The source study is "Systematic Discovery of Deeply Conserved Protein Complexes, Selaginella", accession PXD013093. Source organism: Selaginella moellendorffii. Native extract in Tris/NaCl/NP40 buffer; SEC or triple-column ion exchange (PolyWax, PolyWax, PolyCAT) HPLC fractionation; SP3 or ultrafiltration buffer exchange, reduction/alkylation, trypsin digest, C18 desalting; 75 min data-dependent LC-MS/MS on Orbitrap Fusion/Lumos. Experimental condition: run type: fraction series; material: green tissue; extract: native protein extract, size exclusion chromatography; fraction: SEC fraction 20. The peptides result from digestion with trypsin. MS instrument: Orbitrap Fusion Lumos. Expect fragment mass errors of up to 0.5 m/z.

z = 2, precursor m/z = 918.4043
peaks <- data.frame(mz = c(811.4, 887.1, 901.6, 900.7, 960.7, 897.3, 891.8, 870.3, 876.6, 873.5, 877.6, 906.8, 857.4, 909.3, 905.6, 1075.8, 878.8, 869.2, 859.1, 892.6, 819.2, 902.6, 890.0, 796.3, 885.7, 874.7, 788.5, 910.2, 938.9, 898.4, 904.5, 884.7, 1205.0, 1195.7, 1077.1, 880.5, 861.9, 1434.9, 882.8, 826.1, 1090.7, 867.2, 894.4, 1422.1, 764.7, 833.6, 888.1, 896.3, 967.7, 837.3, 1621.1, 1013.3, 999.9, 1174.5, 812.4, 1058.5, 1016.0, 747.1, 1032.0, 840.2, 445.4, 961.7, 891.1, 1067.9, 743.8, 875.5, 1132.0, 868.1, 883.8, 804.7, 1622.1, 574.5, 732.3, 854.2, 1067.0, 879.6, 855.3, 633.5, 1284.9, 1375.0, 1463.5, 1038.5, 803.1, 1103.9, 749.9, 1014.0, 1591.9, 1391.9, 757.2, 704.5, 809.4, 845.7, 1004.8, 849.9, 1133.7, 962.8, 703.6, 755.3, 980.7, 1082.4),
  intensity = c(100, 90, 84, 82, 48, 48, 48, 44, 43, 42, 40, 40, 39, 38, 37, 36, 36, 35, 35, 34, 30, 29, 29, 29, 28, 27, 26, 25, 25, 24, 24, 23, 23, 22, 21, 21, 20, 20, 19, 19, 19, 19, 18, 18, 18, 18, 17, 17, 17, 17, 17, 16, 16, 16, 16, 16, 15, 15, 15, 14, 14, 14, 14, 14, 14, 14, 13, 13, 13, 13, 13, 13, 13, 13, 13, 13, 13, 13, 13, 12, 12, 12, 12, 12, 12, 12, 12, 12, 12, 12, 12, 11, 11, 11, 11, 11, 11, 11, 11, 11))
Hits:
  SQWDDEDKEEEAQVK 0.99
PTMs: none | Monoisotopic mass: 1834.7857 Da | Precursor error: +4.5 ppm | Matched intensity: 12% | Bonds covered: 7 of 14 | Order taken from the database: S1-Q2, D4-E6, K8-E9, A12-K15
Matched peaks:
y4 445.4
y5 574.5
y6 703.6
b7 876.6
parent-H2O++ 909.3
y8 960.7
y8 isotope 961.7
y9 1075.8
b9 1133.7
y12 1434.9
y13 1621.1
y13 isotope 1622.1